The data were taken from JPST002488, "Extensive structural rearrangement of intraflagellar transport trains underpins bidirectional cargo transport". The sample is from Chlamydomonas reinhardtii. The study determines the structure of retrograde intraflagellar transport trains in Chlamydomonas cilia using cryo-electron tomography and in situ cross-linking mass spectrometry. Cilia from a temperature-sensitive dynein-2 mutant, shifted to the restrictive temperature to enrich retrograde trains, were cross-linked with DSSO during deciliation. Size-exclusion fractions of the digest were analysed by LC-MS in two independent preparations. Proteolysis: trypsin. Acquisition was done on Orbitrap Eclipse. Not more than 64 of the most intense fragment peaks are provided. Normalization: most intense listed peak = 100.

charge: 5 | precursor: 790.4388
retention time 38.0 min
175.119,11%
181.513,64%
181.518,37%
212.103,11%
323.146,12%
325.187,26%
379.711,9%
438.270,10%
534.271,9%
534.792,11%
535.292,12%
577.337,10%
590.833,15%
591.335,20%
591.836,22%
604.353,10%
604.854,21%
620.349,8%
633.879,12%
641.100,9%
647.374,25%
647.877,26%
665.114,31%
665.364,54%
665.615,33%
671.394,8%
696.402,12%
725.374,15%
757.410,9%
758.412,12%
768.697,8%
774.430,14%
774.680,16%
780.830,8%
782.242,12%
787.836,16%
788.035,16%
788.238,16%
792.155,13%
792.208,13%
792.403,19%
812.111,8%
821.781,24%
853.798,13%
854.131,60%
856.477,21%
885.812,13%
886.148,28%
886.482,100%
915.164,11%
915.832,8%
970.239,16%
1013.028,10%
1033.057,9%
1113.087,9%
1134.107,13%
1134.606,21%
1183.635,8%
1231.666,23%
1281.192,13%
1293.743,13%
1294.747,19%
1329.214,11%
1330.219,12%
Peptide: NAHVVVHVPNLLPPPVTTGDVTTRPEPHLLNTMLLR [0.60]
Observed mass: 3947.158 Da
Peak assignments: 175.119 y1, 604.353 y10^2+, 885.812 y24^3+, 323.146 b3, 620.349 b6, 757.410 b7, 856.477 b8, 590.833 b11^2+, 1293.743 b12, 647.374 b12^2+, 591.335 b11^2+ isotope, 591.836 b11^2+ 2nd isotope, 647.877 b12^2+ isotope, 886.148 y24^3+ isotope, 1294.747 b12 isotope